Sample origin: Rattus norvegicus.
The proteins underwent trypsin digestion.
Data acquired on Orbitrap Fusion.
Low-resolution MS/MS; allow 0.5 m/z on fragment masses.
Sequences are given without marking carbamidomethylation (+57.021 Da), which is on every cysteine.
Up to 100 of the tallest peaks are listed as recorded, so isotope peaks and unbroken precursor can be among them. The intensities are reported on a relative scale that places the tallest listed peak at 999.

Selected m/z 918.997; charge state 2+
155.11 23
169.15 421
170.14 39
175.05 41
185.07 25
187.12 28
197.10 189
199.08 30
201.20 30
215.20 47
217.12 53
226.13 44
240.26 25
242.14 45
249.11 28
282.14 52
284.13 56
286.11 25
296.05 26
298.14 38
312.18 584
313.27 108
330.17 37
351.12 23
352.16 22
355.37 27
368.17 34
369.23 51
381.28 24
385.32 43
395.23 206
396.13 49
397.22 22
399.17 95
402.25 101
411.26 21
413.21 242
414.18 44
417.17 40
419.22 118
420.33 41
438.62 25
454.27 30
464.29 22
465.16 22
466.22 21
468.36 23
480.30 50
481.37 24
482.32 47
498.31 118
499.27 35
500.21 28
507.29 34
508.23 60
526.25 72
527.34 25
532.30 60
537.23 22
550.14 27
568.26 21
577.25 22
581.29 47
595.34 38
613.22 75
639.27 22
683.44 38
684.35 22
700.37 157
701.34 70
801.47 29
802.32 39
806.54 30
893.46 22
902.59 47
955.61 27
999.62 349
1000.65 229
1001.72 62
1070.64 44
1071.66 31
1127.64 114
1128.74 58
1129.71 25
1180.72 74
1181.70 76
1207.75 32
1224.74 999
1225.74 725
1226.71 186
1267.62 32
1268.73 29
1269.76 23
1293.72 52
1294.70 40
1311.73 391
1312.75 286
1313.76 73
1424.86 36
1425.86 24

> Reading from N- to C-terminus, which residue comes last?
It is arginine (R).

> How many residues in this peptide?
Residue count: 18.

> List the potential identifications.
PVDTLSPGAPTTPALPFR
Confidence in the match: very strong

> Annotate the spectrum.
175.05 y1 | 419.22 y3 | 532.30 y4 | 700.37 y6 | 801.47 y7 | 902.59 y8 | 999.62 y9 | 1070.64 y10 | 1127.64 y11 | 1224.74 y12 | 1311.73 y13 | 1424.86 y14 | 197.10 b2 | 312.18 b3 | 413.21 b4 | 526.25 b5 | 402.25 y3-NH3 | 683.44 y6-NH3 | 1207.75 y12-NH3 | 1293.72 y13-H2O | 395.23 b4-H2O | 508.23 b5-H2O | 595.34 b6-H2O | 169.15 a2 | 284.13 a3 | 498.31 a5 | 396.13 b4-H2O isotope | 414.18 b4 isotope | 420.33 y3 isotope | 527.34 b5 isotope | 684.35 y6-NH3 isotope | 701.34 y6 isotope | 1000.65 y9 isotope | 1071.66 y10 isotope | 1128.74 y11 isotope | 1225.74 y12 isotope | 1312.75 y13 isotope | 1425.86 y14 isotope

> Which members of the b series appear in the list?
b2, b3, b4 and b5.

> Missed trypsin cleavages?
No missed cleavages.

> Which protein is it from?
Family with sequence similarity 110, member A (Fam110a, A0A8I5ZVL3), residues 164 to 181.